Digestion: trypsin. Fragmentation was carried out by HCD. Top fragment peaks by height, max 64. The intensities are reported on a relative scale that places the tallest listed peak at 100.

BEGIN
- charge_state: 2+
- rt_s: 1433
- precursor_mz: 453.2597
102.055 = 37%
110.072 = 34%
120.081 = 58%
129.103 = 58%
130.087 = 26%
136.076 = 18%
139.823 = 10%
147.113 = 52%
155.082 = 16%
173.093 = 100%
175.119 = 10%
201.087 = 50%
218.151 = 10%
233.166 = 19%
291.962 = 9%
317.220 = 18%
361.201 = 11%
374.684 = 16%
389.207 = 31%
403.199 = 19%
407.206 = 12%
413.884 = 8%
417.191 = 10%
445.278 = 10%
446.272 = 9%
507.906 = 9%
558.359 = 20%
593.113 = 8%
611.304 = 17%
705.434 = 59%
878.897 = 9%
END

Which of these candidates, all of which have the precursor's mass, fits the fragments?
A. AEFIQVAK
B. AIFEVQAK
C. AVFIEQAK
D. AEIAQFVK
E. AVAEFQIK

A (AEFIQVAK).

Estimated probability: 0.99
Peak annotations:
  102.055 imm. E
  120.081 imm. F
  129.103 y1-H2O
  130.087 y1-NH3
  147.113 y1
  173.093 a2
  201.087 b2
  218.151 y2
  317.220 y3
  445.278 y4
  558.359 y5
  705.434 y6